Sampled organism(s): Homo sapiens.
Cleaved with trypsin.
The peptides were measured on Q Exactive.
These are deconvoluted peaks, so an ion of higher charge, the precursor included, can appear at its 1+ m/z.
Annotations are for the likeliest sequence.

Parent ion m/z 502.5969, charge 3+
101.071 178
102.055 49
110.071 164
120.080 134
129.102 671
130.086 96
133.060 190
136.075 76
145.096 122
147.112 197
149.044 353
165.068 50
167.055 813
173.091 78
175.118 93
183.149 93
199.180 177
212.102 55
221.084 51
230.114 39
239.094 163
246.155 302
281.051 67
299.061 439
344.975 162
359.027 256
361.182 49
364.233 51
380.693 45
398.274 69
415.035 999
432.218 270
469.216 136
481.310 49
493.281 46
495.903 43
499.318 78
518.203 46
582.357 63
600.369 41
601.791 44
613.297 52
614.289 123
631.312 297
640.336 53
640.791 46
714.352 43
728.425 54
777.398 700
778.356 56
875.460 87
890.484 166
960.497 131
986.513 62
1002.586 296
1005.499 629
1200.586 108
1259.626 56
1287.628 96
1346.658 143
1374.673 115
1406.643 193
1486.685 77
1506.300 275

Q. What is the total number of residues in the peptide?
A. 14 residues long.

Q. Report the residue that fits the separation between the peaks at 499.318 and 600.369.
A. Difference 101.051, in line with threonine (T) (residue mass 101.048).

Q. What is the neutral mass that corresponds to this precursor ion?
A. That works out to 1504.769 Da: (m/z − 1.00728) × 3.

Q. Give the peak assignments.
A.
m/z 101.071: immonium Q
m/z 175.118: y1
m/z 246.155: y2
m/z 361.182: y3
m/z 398.274: b4
m/z 432.218: y4
m/z 481.310: b5-H2O
m/z 499.318: b5
m/z 582.357: b6-H2O
m/z 600.369: b6
m/z 613.297: y6-H2O
m/z 614.289: y6-NH3
m/z 631.312: y6
m/z 714.352: y7-CH4SO
m/z 728.425: b7
m/z 778.356: y7
m/z 875.460: b8

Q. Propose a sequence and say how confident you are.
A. KVVATTQM[Oxidation]QAADAR (secure, 99%)

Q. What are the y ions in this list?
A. y1, y2, y3, y4, y6 and y7.

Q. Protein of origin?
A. Aminopeptidase N (ANPEP, P15144), residues 205 to 218.

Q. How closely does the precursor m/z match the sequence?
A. The calculated m/z is 502.5962, so the error is +1.4 ppm.